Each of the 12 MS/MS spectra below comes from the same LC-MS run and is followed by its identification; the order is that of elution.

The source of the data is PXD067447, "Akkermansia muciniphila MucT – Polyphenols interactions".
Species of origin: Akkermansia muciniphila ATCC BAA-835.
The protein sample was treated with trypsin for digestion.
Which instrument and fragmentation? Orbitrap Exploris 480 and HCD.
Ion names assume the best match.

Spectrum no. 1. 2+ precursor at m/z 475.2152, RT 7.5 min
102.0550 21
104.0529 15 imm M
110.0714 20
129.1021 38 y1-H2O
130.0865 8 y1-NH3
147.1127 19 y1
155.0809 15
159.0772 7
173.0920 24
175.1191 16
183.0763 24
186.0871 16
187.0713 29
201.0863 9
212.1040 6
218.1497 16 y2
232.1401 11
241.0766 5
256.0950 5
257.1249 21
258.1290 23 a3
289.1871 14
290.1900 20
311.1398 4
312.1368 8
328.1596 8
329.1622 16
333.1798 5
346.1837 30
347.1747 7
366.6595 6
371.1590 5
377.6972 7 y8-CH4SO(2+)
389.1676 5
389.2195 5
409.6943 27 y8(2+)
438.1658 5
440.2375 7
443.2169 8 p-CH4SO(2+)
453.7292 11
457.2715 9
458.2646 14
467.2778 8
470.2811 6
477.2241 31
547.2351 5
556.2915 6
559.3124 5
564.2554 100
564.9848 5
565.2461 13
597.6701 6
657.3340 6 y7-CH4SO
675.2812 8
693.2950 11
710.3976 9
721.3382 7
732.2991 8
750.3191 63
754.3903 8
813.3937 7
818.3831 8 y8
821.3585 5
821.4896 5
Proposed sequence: MPGQM[Oxidation]GNAK
How sure: fairly high, 90%
Runners-up: none in contention
Matched intensity: 19%

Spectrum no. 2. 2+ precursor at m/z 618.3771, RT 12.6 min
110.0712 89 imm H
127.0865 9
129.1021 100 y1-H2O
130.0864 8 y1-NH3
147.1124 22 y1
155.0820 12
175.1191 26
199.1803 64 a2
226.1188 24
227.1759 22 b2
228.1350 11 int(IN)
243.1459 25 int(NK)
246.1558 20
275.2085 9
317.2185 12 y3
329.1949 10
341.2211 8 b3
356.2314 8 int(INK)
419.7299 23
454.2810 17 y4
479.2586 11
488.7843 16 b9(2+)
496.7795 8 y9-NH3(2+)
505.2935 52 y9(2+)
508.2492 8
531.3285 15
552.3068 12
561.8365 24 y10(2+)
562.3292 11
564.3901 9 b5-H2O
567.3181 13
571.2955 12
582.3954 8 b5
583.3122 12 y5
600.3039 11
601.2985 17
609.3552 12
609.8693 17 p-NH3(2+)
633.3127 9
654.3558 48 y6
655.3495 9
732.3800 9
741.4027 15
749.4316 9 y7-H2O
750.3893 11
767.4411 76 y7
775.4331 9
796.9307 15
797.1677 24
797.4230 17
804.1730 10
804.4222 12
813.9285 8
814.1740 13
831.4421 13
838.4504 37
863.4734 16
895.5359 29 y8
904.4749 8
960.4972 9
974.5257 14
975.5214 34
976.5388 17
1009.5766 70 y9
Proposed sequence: LINKLAEHGIK
How sure: high, 99%
Runners-up: none in contention
Matched intensity: 58%

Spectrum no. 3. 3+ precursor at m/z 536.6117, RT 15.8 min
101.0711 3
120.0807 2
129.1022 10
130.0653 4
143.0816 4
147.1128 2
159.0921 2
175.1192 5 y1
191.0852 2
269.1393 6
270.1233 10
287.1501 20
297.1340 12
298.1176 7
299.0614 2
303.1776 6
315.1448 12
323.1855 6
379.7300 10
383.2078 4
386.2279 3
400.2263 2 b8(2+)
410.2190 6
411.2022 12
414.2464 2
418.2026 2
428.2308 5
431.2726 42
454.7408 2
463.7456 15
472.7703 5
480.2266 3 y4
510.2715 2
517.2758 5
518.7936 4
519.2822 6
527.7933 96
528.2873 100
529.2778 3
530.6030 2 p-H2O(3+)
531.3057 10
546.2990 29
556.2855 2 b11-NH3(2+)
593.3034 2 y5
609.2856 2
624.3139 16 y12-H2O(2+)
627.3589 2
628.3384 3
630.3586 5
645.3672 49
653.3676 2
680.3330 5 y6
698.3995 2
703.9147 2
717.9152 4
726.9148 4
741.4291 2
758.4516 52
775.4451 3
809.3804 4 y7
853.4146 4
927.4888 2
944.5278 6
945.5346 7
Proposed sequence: RGETGKGLESLTCTR
How sure: fairly high, 90%
Runners-up: none in contention
Matched intensity: 6%
Looks chimeric with: QWIVDQRK [z=2] - y1 147.11, b2 315.14, b3 428.23, y3 431.27, y4 546.30, y5 645.37, y6 758.45, y7 944.53

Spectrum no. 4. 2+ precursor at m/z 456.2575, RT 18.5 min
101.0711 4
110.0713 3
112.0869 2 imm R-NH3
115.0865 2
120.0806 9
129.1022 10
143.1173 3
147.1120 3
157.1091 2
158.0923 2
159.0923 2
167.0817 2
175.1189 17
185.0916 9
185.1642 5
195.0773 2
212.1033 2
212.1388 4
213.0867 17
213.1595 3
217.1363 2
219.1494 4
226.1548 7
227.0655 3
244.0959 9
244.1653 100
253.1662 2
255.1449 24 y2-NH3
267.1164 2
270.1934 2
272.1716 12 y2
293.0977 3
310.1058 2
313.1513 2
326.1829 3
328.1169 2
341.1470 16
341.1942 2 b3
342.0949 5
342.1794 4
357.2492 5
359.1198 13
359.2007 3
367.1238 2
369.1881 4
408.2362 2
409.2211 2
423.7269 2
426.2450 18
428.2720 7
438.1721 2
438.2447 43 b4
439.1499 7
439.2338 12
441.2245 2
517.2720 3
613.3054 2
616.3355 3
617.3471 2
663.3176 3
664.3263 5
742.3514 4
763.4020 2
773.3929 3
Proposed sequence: RPSPTTRP
How sure: fairly high, 90%
Runners-up: none in contention
Matched intensity: 18%

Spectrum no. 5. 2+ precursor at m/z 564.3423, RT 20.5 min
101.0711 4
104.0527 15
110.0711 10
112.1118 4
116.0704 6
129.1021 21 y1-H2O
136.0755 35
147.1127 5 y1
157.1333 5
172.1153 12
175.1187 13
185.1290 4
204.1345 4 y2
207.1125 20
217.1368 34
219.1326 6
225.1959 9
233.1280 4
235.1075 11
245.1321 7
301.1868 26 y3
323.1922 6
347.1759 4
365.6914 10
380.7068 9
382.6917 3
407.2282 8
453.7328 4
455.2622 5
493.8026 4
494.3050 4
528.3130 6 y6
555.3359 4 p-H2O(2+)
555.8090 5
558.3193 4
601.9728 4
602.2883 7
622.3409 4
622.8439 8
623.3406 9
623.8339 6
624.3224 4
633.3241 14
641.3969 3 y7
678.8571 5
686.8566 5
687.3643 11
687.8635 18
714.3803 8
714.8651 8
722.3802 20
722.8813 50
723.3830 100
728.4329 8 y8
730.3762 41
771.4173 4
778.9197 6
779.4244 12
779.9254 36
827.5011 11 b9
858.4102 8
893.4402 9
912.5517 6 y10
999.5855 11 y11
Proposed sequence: KSALSIGGLPGK
How sure: fairly high, 90%
Runners-up: none in contention
Matched intensity: 14%
Looks chimeric with: AYYPPEPYK [z=2] - b2 235.11, y3 407.23, y5 633.32, y6 730.38, y7 893.44

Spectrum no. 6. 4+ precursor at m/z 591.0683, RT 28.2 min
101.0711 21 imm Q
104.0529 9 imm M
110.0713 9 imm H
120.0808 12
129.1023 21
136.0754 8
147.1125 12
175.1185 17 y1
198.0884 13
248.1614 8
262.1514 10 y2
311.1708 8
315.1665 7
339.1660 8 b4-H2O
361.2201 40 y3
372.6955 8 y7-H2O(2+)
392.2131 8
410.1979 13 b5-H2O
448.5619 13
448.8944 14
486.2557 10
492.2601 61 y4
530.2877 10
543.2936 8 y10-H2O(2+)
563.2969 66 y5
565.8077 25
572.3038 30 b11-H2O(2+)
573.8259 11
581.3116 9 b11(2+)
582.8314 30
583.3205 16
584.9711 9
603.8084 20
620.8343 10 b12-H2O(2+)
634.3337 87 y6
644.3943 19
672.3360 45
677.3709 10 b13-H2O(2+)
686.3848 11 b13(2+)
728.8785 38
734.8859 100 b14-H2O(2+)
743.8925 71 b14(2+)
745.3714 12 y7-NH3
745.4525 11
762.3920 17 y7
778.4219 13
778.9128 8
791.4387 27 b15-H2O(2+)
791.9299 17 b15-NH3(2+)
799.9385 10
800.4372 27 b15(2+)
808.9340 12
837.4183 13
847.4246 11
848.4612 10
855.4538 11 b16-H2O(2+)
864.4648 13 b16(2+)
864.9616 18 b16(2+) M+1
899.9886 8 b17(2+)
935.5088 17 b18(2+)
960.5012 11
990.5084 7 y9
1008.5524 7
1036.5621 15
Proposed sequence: EGGLAVIHRNNPIDIQAAMVSR
How sure: fairly high, 90%
Runners-up: none in contention
Matched intensity: 62%

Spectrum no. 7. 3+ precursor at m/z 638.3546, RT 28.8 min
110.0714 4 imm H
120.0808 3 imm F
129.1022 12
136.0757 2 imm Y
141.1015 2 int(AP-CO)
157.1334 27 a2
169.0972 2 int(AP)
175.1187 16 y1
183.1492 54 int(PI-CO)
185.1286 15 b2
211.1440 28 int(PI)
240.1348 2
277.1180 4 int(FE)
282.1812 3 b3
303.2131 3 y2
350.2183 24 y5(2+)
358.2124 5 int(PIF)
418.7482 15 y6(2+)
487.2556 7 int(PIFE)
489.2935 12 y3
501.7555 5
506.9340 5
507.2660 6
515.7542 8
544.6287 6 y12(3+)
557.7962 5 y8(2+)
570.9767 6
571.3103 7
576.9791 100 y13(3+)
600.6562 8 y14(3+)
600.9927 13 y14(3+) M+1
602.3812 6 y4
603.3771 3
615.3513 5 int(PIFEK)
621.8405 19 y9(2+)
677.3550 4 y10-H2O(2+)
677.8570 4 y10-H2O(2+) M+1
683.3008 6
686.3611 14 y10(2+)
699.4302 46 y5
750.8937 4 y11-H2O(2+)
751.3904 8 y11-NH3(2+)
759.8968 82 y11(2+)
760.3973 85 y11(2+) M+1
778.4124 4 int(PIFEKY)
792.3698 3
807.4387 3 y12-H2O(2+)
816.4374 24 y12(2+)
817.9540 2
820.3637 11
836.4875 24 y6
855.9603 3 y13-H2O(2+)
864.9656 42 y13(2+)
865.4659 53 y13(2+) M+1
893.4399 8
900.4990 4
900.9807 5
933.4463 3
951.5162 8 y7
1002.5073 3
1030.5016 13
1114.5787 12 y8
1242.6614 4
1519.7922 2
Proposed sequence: LAPIFEKYDHPLWKR
How sure: high, 99%
Runners-up: none in contention
Matched intensity: 87%

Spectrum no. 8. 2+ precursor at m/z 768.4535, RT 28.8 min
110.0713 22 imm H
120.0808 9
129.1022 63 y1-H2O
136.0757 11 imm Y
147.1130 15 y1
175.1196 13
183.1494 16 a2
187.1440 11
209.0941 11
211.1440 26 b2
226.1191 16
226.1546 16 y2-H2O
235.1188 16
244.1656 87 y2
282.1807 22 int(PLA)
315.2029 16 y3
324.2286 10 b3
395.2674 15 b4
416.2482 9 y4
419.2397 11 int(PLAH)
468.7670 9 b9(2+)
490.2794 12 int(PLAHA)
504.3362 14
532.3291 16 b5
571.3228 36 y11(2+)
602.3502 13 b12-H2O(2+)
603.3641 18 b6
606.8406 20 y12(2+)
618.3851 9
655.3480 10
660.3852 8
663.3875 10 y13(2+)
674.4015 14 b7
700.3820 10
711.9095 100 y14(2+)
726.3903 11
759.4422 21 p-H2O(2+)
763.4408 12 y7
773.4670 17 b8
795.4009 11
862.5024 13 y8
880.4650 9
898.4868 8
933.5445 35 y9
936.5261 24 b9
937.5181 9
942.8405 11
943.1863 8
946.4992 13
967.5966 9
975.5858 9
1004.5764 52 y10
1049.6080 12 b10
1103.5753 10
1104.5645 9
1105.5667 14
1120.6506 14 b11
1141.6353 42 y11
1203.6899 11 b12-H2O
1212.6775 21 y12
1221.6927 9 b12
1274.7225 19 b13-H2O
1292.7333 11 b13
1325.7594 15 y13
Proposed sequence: IPLAHAAVYLATAPK
How sure: high, 99%
Runners-up: none in contention
Matched intensity: 78%

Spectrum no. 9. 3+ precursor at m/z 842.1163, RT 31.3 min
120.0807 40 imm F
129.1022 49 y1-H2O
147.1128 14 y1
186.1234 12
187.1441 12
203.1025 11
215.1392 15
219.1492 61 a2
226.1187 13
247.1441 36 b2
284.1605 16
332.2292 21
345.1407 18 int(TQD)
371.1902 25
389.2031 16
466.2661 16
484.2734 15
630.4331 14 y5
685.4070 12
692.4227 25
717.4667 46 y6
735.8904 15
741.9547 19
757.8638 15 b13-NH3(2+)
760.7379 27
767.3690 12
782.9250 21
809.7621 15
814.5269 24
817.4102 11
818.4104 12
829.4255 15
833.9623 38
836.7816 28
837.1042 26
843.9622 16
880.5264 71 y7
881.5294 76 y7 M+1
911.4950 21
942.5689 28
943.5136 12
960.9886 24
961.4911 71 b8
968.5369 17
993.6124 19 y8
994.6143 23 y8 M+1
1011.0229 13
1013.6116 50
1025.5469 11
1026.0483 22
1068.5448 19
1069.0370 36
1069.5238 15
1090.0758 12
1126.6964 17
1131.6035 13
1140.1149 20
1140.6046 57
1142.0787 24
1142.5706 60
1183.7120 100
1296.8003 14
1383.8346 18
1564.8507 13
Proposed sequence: VFTQDIKEPEENTLYSTLLRK
How sure: fairly high, 90%
Runners-up: none in contention
Matched intensity: 33%
Looks chimeric with: TTVSIGLAQGLQAIGKK [z=2] - b2 203.10, y3 332.23, b4 389.20, y9 942.57, y10 1013.61, y11 1126.70, y12 1183.71, y13 1296.80, y14 1383.83

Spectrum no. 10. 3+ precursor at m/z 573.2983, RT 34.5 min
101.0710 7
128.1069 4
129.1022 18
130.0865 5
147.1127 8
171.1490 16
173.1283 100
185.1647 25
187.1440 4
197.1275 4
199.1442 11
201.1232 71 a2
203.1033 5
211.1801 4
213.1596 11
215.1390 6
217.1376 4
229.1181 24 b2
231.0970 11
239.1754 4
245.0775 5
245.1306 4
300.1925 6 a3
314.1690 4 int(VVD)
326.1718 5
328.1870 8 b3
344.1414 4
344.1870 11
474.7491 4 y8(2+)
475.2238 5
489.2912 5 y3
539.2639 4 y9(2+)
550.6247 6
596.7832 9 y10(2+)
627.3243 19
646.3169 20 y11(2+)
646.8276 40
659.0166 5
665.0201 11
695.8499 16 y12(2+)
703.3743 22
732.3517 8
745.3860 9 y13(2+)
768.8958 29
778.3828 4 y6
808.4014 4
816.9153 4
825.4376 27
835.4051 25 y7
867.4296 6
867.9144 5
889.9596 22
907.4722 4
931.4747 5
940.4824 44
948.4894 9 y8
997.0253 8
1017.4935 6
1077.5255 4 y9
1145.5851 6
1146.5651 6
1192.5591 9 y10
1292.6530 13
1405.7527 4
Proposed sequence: DLVVVDELGSSDKWR
How sure: high, 99%
Runners-up: none in contention
Matched intensity: 28%

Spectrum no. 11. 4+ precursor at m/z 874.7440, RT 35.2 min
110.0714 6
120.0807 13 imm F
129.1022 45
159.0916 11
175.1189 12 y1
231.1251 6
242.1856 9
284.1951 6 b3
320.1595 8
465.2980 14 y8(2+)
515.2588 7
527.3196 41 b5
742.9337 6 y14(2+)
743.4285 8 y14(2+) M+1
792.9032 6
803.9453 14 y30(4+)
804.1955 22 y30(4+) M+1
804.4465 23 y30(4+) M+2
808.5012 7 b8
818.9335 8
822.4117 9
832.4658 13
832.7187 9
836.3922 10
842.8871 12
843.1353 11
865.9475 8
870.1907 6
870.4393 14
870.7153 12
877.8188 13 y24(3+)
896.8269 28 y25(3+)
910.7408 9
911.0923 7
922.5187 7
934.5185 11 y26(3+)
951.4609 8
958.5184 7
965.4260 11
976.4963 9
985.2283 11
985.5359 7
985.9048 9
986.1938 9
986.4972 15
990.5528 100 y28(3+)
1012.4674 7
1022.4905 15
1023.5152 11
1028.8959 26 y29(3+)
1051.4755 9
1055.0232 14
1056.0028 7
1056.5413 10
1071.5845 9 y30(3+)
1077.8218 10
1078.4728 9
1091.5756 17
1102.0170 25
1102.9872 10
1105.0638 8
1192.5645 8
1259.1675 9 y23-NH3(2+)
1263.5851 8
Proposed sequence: GLIKDPALGPVSANFLFRDSAKPGDTITLGIRR
How sure: fairly high, 90%
Runners-up: none in contention
Matched intensity: 43%

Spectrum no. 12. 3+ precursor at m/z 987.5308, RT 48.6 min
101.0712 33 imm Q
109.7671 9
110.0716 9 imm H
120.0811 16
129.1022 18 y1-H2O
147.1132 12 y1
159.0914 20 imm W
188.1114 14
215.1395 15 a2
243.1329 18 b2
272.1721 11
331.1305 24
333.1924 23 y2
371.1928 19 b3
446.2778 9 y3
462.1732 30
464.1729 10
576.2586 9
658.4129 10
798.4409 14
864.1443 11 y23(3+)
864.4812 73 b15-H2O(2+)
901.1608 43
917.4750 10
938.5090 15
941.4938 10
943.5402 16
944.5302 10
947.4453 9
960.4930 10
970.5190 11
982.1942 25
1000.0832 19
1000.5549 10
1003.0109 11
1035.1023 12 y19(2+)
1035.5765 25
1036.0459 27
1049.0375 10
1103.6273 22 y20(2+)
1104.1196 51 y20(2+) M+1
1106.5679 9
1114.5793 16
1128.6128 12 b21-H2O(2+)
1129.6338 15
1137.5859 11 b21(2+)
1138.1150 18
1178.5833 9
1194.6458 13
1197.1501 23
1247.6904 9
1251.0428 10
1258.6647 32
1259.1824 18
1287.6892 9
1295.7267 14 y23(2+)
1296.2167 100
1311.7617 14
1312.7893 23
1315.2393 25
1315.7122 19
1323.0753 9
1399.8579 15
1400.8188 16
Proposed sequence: LEQPTWHALAESLRLSPSSLGLQLWK
How sure: fairly high, 90%
Runners-up: none in contention
Matched intensity: 32%